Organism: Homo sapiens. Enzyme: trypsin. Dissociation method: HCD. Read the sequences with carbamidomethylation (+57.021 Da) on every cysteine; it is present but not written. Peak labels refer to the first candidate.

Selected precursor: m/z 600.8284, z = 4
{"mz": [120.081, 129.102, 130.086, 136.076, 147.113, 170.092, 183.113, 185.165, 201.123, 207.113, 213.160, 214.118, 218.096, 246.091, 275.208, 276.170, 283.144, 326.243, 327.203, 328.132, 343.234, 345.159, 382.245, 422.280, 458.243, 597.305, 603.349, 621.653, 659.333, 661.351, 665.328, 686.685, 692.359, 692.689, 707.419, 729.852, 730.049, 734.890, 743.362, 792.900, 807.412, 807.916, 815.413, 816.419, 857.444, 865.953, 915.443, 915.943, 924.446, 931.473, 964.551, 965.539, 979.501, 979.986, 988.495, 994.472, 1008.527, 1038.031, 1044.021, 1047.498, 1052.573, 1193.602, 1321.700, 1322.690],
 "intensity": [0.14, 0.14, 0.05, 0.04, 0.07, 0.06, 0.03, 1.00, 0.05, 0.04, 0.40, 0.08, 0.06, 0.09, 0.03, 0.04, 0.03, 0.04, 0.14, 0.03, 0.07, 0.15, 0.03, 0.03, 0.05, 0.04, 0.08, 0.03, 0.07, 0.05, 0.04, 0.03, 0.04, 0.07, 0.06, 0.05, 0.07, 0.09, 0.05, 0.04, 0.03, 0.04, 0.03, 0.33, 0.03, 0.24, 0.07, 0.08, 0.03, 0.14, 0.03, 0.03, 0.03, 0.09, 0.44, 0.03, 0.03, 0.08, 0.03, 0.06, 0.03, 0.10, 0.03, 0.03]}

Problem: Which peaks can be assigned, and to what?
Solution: 185.17 a2; 988.50 y15^2+; 213.16 b2; 816.42 y12^2+; 865.95 y13^2+; 345.16 internal VNM; 129.10 y1-18; 931.47 y14^2+; 120.08 immonium F; 327.20 internal LVN; 1193.60 y9; 734.89 y11^2+; 979.99 y15-17^2+; 246.09 internal NM; 214.12 internal VN; 1038.03 y16^2+; 692.69 y16^3+ 13C; 730.05 y17^3+; 659.33 y15^3+; 147.11 y1; 218.10 internal NM-28; 707.42 y5; 458.24 internal LVNM; 661.35 y10^2+; 130.09 y1-17; 136.08 immonium Y; 692.36 y16^3+; 276.17 internal FK; 807.92 y12-18^2+ 13C; 597.31 y9^2+; 326.24 b3; 807.41 y12-18^2+; 857.44 y13-17^2+; 1008.53 y7; 275.21 y2; 422.28 y3; 1321.70 y10

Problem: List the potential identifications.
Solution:
  LVLVNMVYFKGQWDREFKK, confident, 99%

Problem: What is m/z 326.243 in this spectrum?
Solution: The peak at m/z 326.243 comes from b3, that is, the first 3 residues (LVL), charge 1+.

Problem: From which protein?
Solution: Serpin B13 (SERPINB13, Q9UIV8), residues 175 to 193.